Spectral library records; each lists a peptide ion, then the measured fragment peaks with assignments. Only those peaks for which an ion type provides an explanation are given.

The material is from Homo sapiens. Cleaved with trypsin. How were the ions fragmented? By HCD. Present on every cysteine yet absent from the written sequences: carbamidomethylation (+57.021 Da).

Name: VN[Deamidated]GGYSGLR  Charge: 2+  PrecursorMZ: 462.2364
[
136.077, 17% imm. Y
145.062, 4% internal SG
158.093, 3% y1-NH3
173.057, 5% internal N[Deamidated]G
175.120, 15% y1
187.109, 2% a2
215.104, 7% b2
230.079, 4% internal N[Deamidated]GG
288.205, 3% y2
311.137, 2% b4-H2O
345.226, 8% y3
365.146, 4% internal GGYS
412.700, 2% y8 2+
415.232, 3% y4-NH3
432.259, 23% y4
595.323, 10% y5
652.345, 14% y6
709.366, 38% y7
806.383, 8% y8-H2O
807.373, 10% y8-NH3
824.394, 100% y8
]
Match probability: 99%

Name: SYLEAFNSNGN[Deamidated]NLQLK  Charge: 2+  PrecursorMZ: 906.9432
[
120.081, 11% imm. F
130.087, 10% y1-NH3
136.076, 16% imm. Y
147.113, 11% y1
202.083, 4% internal NS
215.139, 12% internal LE-CO
223.108, 99% a2
242.150, 9% internal LQ
243.134, 39% internal LE
251.103, 100% b2
260.197, 19% y2
314.171, 28% internal LEA
346.178, 6% b3-H2O
364.187, 37% b3
370.246, 9% y3-H2O
371.228, 13% y3-NH3
388.255, 13% y3
406.198, 5% internal YLE
465.236, 9% a4
475.219, 7% b4-H2O
493.230, 16% b4
501.340, 16% y4
536.276, 6% a5
546.261, 6% b5-H2O
564.268, 9% b5
615.382, 26% y5
730.412, 9% y6
787.431, 13% y7
884.451, 7% y8-NH3
901.473, 15% y8
971.488, 5% y9-NH3
988.504, 33% y9
1085.526, 12% y10-NH3
1102.549, 35% y10
1232.600, 14% y11-NH3
1249.618, 44% y11
1320.654, 39% y12
1431.690, 5% y13-H2O
1432.662, 5% y13-NH3
1449.699, 14% y13
]
Match probability: 90%
Could also be: SYLEAFNSN[Deamidated]GNNLQLK (5%)

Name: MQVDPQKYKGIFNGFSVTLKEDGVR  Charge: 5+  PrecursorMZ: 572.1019
[
120.081, 100% imm. F
136.076, 48% imm. Y
159.113, 11% internal SV-CO
175.119, 36% y1
187.108, 11% internal SV
243.079, 22% b2-NH3
260.107, 76% b2
331.209, 58% y3
352.190, 27% y6 2+
408.734, 11% y7 2+
446.234, 20% y4
459.256, 52% y8 2+
474.202, 23% b4
508.787, 20% y9 2+
552.306, 73% y10 2+
575.277, 57% y5
654.354, 36% y12 2+
703.376, 70% y6
711.372, 27% y13 2+
720.061, 20% y19 3+
784.911, 20% y14 2+
785.409, 22% y14 2+ M+1
795.098, 24% y21 3+
816.456, 35% y7
917.503, 46% y8
]
Match probability: 99%